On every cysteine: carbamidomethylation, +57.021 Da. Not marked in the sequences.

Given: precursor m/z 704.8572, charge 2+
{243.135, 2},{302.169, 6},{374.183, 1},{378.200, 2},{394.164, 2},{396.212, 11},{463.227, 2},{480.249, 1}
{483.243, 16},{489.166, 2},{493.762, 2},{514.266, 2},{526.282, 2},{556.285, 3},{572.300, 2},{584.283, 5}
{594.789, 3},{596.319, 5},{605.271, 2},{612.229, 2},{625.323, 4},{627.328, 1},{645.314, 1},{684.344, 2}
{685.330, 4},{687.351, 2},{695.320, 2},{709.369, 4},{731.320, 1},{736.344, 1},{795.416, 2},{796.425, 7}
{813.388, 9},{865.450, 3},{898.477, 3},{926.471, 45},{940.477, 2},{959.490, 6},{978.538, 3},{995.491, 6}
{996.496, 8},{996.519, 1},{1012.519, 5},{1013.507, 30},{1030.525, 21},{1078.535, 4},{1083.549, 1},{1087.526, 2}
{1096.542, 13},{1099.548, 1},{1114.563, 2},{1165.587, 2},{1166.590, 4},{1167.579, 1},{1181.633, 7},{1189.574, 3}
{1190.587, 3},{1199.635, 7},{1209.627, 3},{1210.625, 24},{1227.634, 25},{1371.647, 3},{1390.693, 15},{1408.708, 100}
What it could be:
* LEGFHTQISK[hydroxyisobutyryl]Y | high, 90%
Modifications: hydroxyisobutyrylation on K10
Molecular formula: C65H97N15O20
Precursor error: -2.5 ppm
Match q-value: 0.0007
Protein match: Proteasome activator complex subunit 1 (Psme1, P97371)
Position in protein: 167-177
Organism: Mus musculus
Measured neutral mass: 1407.700 Da
Peptide ends: one end was not made by the enzyme
Order not fixed by the main ion series: L1-E2, G3-H5
Peak assignments: 396.212 is y2, 483.243 is y3, 1166.590 is y9, 243.135 is b2, 584.283 is b5, 685.330 is b6, 813.388 is b7, 926.471 is b8, 1013.507 is b9, 1227.634 is b10, 378.200 is y2-H2O, 995.491 is b9-H2O, 1209.627 is b10-H2O, 556.285 is a5, 898.477 is a8, 1199.635 is a10, 1408.708 is precursor, 302.169 is internal-SK[hydroxyisobutyryl]

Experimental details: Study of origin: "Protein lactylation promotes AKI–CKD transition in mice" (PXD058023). The sample is from Mus musculus. Experimental condition: material: kidney. The enzyme used for digestion was trypsin. The instrument was timsTOF Pro. The peak lists were processed by MaxQuant, which moves fragments of known charge to their 1+ m/z.